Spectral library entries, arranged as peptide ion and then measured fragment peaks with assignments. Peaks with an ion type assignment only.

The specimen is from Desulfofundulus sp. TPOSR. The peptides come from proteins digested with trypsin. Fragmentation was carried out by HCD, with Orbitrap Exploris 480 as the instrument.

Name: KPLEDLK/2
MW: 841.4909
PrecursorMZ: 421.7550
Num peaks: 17
101.108 95 a1
129.103 999 y1-H2O
130.087 121 y1-NH3
147.113 294 y1
226.157 44 b2
242.187 88 y2-H2O
260.198 446 y2
340.188 43 b6-NH3++
357.706 109 y6++
375.222 51 y3
455.216 348 internal-PLED
504.270 67 y4
566.286 117 b5-NH3
568.300 83 internal-PLEDL
583.311 348 b5
617.352 120 y5
714.407 837 y6
Certainty: 0.99

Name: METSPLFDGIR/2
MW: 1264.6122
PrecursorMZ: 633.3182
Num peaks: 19
102.056 135 E immonium
104.053 298 M immonium
120.082 274 F immonium
175.121 104 y1
233.096 379 a2
261.091 474 b2
344.131 123 b3-H2O
345.226 299 y3
362.142 128 b3
409.233 364 y7++
431.164 60 b4-H2O
460.253 97 y4
607.326 201 y5
643.350 81 internal-PLFDGI
720.403 114 y6
817.462 999 y7
904.496 413 y8
1005.543 668 y9
1134.591 121 y10
Certainty: 0.99